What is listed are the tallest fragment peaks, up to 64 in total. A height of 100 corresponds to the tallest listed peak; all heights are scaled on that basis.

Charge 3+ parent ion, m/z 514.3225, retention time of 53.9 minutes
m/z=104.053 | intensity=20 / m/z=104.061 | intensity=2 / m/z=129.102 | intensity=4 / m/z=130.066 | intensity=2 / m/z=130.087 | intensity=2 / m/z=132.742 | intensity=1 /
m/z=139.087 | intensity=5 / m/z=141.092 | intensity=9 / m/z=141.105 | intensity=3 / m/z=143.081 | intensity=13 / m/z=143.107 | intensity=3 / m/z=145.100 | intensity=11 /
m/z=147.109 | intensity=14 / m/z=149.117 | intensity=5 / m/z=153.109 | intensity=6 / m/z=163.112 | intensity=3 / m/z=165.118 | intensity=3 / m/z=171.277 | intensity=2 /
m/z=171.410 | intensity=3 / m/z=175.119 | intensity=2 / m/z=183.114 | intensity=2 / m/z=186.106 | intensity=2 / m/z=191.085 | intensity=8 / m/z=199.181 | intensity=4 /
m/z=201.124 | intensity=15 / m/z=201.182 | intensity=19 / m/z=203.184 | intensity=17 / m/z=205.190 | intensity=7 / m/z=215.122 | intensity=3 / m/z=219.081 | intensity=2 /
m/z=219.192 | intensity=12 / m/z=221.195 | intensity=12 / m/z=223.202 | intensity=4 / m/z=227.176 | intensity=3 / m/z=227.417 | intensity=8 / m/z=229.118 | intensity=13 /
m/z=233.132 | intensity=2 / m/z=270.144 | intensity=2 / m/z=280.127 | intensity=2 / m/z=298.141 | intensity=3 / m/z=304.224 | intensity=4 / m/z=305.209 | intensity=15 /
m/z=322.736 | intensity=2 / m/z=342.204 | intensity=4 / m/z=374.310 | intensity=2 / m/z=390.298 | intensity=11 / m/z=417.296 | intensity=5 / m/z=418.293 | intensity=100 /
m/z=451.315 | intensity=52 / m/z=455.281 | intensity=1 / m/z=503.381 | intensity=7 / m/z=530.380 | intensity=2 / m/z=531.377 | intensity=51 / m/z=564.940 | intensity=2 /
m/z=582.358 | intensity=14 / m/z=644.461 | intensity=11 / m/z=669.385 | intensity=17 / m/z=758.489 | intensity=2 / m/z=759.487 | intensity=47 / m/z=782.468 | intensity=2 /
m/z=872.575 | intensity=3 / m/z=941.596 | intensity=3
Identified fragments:
* 104.05 = Imm-M
* 201.12 = int(LS)
* 229.12 = int(LD)
* 305.21 = cleaved tag
* 390.30 = a1
* 418.29 = b1
* 451.32 = y1
* 455.28 = int(ILDL)
* 503.38 = a2
* 531.38 = b2
* 582.36 = y2
* 644.46 = b3
* 669.39 = y3
* 759.49 = b4
* 782.47 = y4
* 872.58 = b5
* 941.60 = b6-H2O
Top hit: (+304.21)-LILDLSMK(+304.21)
Reliability: 99%
Modifications: an iTRAQ 8-plex tag on the N-terminus and an iTRAQ 8-plex tag on K8
Formula: C56[13C]14H125N15[15N]2O18S
Error: -4.1 ppm
Share of listed intensity explained: 63%
Cleavages seen: 7 of 7
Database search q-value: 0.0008
Species: Capra hircus
Order taken from the database: none

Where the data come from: The biological material was derived from Capra hircus. Sample conditions: strain: Anhui white goat; material: ovary; itraq mix: prepubertal and pubertal ovaries. Proteolysis was carried out with trypsin. These spectra were measured on Q Exactive HF.